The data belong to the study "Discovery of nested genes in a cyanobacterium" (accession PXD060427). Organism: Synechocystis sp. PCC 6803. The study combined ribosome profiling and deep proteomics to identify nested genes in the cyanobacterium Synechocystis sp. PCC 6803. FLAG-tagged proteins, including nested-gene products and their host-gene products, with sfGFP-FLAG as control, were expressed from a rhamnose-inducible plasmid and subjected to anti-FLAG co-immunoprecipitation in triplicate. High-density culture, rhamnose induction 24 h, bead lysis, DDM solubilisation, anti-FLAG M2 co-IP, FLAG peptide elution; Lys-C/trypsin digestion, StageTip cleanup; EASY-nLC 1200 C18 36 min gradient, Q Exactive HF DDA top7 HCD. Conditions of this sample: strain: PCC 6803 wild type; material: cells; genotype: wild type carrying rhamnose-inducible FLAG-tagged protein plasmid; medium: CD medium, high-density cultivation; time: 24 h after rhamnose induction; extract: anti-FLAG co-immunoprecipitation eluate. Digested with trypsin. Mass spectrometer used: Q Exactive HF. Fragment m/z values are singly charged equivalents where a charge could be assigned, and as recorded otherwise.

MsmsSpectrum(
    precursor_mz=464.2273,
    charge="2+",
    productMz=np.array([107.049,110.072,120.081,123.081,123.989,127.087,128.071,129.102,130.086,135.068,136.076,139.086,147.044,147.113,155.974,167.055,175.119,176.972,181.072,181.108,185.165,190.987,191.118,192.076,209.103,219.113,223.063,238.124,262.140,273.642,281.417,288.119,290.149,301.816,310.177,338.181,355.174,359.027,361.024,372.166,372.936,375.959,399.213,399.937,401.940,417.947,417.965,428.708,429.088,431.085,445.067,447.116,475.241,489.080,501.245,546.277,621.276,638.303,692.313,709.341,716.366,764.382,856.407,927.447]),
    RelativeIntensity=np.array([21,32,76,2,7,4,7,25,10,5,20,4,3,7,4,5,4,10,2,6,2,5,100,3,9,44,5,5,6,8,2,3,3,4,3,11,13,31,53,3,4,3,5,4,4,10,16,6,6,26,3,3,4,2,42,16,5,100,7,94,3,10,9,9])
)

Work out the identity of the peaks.
338.181	y2
501.245	y3
638.303	y4
709.341	y5
355.174	y5^2
856.407	y6
428.708	y6^2
219.113	b2
290.149	b3
621.276	y4-NH3
692.313	y5-NH3
191.118	a2
927.447	parent
181.108	int. AH-CO
209.103	int. AH
372.166	int. AHY
110.072	imm. H
120.081	imm. F
136.076	imm. Y

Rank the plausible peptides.
AFAHYRY
Probability: 98%
Alternatives: none close